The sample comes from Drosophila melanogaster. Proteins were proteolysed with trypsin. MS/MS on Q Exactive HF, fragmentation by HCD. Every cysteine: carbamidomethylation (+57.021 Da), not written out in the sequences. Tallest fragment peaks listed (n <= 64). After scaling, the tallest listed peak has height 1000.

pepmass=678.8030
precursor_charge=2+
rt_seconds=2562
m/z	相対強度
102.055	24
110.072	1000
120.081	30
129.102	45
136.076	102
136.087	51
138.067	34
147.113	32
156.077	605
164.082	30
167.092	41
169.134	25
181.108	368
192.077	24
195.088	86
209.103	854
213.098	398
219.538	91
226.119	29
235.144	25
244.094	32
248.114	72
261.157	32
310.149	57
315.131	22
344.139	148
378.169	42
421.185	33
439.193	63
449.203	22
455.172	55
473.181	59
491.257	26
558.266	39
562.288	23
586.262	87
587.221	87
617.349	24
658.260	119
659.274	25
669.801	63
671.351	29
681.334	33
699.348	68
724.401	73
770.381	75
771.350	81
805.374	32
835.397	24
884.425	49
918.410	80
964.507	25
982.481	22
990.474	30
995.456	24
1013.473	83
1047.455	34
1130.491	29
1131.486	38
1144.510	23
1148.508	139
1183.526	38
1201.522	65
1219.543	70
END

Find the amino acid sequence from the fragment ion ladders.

From precursor m/z 678.8030 and charge 2+, the neutral mass comes to 1355.591 Da.

The y ions, taken from the C-terminus, build up from water plus a proton (19.018):
y1 156.077: +137.059 = H
y2 213.098: +57.021 = G
y3 344.139: +131.041 = M
y4 473.181: +129.042 = E
y5 587.221: +114.040 = N
y6 658.260: +71.039 = A
y7 771.350: +113.090 = L/I
y8 918.410: +147.060 = F
y9 1047.455: +129.045 = E
y10 1148.508: +101.053 = T
y11 1219.543: +71.035 = A
Gap between the last y ion and the whole peptide (MH+): 137.06 = H

For the b series, read from the N-terminus and start from a proton (1.007):
b2 209.103: +208.096 = a gap, perhaps A + H
b3 310.149: +101.046 = T
b4 439.193: +129.044 = E
b5 586.262: +147.069 = F
b6 699.348: +113.086 = L/I
b7 770.381: +71.033 = A
b8 884.425: +114.044 = N
b9 1013.473: +129.048 = E
b10 1144.510: +131.037 = M
b11 1201.522: +57.012 = G
Between the last b ion and the whole peptide (MH+ - H2O): 137.07 = H

The peptide that matches is HATEFLANEMGH, with a calculated mass of 1355.593 Da. The ladders do not distinguish L from I.

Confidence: 99%
Peak labels:
| m/z | ion |
|---|---|
| 156.077 | y1 |
| 213.098 | y2 |
| 344.139 | y3 |
| 473.181 | y4 |
| 587.221 | y5 |
| 658.260 | y6 |
| 771.350 | y7 |
| 918.410 | y8 |
| 1047.455 | y9 |
| 1148.508 | y10 |
| 1219.543 | y11 |
| 209.103 | b2 |
| 310.149 | b3 |
| 439.193 | b4 |
| 586.262 | b5 |
| 699.348 | b6 |
| 770.381 | b7 |
| 884.425 | b8 |
| 1013.473 | b9 |
| 1144.510 | b10 |
| 1201.522 | b11 |
| 138.067 | y1-H2O |
| 195.088 | y2-H2O |
| 455.172 | y4-H2O |
| 1130.491 | y10-H2O |
| 1131.486 | y10-NH3 |
| 421.185 | b4-H2O |
| 681.334 | b6-H2O |
| 995.456 | b9-H2O |
| 1183.526 | b11-H2O |
| 181.108 | a2 |
| 558.266 | a5 |
| 671.351 | a6 |
| 669.801 | precursor-H2O++ |
| 244.094 | internal NE |
| 315.131 | internal ANE |
| 449.203 | internal ATEF |
| 102.055 | immonium E |
| 110.072 | immonium H |
| 120.081 | immonium F |